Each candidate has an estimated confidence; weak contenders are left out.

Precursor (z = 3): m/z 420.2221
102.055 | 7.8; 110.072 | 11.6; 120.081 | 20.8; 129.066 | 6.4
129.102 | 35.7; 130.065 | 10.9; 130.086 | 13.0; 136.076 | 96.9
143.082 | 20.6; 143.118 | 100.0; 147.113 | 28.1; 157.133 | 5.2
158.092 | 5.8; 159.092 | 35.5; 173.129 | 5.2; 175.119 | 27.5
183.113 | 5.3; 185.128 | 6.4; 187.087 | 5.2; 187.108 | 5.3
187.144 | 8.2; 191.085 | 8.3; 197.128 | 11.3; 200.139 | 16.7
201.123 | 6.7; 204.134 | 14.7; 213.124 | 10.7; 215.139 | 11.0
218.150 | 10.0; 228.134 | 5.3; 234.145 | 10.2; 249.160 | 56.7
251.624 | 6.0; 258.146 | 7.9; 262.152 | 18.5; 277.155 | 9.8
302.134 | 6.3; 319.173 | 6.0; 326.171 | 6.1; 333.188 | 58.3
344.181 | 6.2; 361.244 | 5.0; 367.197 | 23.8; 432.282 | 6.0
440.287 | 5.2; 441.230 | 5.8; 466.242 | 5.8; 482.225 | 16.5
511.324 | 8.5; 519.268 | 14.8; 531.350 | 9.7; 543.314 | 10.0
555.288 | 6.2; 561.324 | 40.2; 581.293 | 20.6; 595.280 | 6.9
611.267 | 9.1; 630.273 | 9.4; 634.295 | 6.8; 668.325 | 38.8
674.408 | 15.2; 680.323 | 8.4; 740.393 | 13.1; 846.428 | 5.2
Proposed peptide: KPLTANDWASR
Conf.: 99%
Alternatives: n/a
Chemical formula: C55H87N17O17; Precursor error: -1.7 ppm; Share of listed intensity explained: 19%; Bonds covered: 7 of 10; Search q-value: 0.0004; Neutral mass: 1257.644 Da; Order taken from the database: K1-T4
Fragment ions:
m/z 158.092: y1-NH3
m/z 159.092: Imm-W
m/z 175.119: y1
m/z 251.624: y4-NH3 2+
m/z 262.152: y2
m/z 333.188: y3
m/z 440.287: b4
m/z 511.324: b5
m/z 519.268: y4
m/z 634.295: y5
m/z 740.393: b7

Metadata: Source species: Mus musculus. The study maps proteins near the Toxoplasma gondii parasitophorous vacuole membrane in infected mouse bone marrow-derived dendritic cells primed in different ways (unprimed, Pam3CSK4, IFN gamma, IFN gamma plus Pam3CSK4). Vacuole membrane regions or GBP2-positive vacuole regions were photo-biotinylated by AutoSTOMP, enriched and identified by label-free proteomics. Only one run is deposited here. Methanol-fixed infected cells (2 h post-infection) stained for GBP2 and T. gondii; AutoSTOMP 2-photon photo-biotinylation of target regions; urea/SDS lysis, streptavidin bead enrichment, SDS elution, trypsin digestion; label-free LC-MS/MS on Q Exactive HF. The sample: strain: T. gondii ME49 expressing GFP and luciferase; material: bone marrow-derived dendritic cells; treatment: Toxoplasma gondii infection; time: 2 h post-infection. Digestion was done with trypsin. Recorded with HCD fragmentation (instrument: Q Exactive HF).